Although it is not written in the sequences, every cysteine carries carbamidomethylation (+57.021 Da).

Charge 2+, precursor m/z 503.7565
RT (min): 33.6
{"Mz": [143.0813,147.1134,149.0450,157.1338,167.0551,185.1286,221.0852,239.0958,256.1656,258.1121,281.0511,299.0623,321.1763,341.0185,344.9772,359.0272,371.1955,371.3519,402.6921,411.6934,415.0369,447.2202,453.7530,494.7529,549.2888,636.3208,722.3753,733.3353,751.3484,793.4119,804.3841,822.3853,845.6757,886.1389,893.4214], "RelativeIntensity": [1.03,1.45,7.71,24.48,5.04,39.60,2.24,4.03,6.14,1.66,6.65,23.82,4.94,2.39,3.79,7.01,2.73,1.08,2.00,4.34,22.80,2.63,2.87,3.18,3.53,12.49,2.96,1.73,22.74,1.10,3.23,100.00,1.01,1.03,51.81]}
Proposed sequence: LAADSK(succ)SSK
Reliability: confident
Alternatives: n/a
Modified residues: succinylation on K6; Theoretical neutral mass: 1005.4979 Da; Explained intensity: 73%; Backbone bonds with an ion: 7 of 8; Protein: ADP,ATP carrier protein 2 (PET9, P18239); Protein positions: 155-163; Neutral mass: 1005.498 Da
Peak annotations: y7 (822.3853), y8 (893.4214), b2 (185.1286), a2 (157.1338), y6 (751.3484), y5 (636.3208), b3 (256.1656), y3 (321.1763), y7^2 (411.6934), y4 (549.2888), p-H2O^2 (494.7529), b4 (371.1955), y7-H2O^2 (402.6921), y6-H2O (733.3353), y1 (147.1134), internal AA (143.0813)

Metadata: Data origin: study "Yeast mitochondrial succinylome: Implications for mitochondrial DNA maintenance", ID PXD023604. Organism: Saccharomyces cerevisiae. Mitoplast proteins acetone-precipitated, reduced, alkylated, trypsin-digested, oxidised with H2O2, C18 SPE; 5% kept for protein background, 95% enriched with anti-succinyllysine antibody resin; LC-MS/MS on LTQ Orbitrap Elite. Experimental condition: material: mitochondria (mitoplasts); genotype: wild type; extract: anti-succinyllysine enrichment. For digestion, trypsin was used. The spectra come from LTQ Orbitrap Elite, and fragmentation was by HCD.